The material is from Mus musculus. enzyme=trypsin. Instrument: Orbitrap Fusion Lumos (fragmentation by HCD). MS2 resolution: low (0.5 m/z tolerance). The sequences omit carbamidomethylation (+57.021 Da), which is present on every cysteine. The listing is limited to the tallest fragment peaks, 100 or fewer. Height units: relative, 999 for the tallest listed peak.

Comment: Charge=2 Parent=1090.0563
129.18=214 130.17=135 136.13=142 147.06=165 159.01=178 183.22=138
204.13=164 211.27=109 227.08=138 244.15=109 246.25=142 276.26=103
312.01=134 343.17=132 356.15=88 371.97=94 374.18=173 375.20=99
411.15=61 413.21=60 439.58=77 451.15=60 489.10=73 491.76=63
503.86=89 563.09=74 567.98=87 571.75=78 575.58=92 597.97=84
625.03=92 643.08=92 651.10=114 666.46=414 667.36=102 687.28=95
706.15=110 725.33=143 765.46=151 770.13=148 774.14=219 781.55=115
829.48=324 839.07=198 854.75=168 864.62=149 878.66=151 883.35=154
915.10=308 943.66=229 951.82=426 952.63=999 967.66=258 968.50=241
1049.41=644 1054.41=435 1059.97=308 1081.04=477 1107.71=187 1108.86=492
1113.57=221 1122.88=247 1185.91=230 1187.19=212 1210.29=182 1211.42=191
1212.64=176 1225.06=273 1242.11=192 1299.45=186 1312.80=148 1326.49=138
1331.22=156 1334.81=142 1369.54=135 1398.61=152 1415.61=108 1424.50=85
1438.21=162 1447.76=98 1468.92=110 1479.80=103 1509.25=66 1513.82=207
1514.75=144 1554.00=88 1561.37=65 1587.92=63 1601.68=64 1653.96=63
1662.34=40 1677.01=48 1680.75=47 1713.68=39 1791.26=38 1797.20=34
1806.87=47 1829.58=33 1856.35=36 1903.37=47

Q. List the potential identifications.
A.
* LYPEGLAQLARADDYEQVK (high, 99%)

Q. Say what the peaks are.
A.
ion	m/z
y1-H2O	129.18
Imm-Y	136.13
y1	147.06
y2	246.25
b3-H2O or y3-H2O	356.15
y3 or b3	374.18
y10^2 or b11-H2O^2	597.97
y5	666.46
y5 M+1	667.36
y6	781.55
y15^2 or b15^2	839.07
y17^2	951.82
y8 or b9-H2O	967.66
parent-H2O^2	1081.04
b14	1513.82
b14 M+1	1514.75

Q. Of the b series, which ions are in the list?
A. b14.

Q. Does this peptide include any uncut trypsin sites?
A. Uncut after R11; total 1.

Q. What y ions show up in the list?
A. y1, y2, y5, y6 and y17.

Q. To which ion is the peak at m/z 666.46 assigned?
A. m/z 666.46 = y5; the last 5 residues (YEQVK), charge 1+.